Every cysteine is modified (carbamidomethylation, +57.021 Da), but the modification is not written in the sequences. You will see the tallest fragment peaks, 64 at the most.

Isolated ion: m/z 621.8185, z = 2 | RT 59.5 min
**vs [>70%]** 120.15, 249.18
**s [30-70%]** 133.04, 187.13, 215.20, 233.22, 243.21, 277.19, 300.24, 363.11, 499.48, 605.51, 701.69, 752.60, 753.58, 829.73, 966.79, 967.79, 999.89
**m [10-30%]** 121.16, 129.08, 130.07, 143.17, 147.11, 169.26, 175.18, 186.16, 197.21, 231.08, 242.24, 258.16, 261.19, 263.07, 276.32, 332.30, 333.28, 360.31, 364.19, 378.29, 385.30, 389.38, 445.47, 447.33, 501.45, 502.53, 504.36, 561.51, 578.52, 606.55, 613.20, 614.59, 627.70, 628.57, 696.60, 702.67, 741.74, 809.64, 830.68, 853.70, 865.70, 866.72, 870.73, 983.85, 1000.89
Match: FETLFTDLEK
Estimated confidence: confident, 99%
Alternative assignments: none close
Mods: none | Chemical formula: C58H87N11O19 | Theoretical neutral mass: 1241.6180 Da | Mass error: +3.6 ppm | Share of listed intensity explained: 33% | Bonds covered: 8 of 9 | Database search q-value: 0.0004 | Neutral mass: 1241.622 Da | Order taken from the database: F1-E2
Annotation:
y1+: 147.11
a2+: 249.18
y2+: 276.32
b2+: 277.19
b3-H2O+: 360.31
b3+: 378.29
y3+: 389.38
y4+: 504.36
y5+: 605.51
precursor-H2O++: 613.20
y6+: 752.60
y6+ 13C: 753.58
y7+: 865.70
y7+ 13C: 866.72
y8+: 966.79
y8+ 13C: 967.79

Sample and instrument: The sample was obtained from Sus scrofa domesticus. Protease used: trypsin. Run on Orbitrap Fusion, fragmented with HCD. Fragments were measured at unit resolution, so match them within 0.5 m/z.